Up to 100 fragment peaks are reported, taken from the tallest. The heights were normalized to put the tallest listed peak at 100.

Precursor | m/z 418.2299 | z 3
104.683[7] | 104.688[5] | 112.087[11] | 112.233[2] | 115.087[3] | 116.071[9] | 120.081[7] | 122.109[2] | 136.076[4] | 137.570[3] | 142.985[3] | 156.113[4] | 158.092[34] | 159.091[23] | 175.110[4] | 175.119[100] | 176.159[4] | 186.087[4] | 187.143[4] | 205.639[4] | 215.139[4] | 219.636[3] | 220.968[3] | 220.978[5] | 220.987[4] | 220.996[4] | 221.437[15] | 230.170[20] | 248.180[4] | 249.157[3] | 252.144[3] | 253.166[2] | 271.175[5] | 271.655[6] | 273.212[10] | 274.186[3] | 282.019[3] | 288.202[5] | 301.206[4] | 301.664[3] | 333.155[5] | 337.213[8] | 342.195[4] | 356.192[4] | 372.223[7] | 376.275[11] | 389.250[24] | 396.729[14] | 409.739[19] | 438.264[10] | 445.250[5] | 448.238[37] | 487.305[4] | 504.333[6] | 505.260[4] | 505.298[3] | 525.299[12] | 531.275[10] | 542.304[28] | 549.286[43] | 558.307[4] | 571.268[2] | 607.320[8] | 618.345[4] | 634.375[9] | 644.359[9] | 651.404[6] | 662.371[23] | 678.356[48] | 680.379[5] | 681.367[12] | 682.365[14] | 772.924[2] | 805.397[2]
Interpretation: [+229.1629]-AHSWPGNVR
How sure: high
Alternatives: none
PTMs: a TMT 6/10/11-plex tag on the N-terminus | Matched intensity: 38% | Taxon: Oceanidesulfovibrio marinus | Stretches of unproven order: G6-N7
Annotated peaks:
112.09,immonium R-NH3
158.09,y1-NH3
159.09,immonium W
175.12,y1
219.64,b2++
230.17,whole tag
271.66,y5++
273.21,a1
274.19,y2
301.21,b1
356.19,b4++
438.26,b2
445.25,y4
525.30,b3
531.28,b8-NH3++
542.30,y5

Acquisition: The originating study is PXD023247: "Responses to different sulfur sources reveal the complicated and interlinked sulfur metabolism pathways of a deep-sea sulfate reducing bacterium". The sample derives from Oceanidesulfovibrio marinus. Recorded for this sample: run type: fraction series; strain: CS1; material: cells. The digest was prepared with trypsin. Acquisition: HCD on Q Exactive Plus.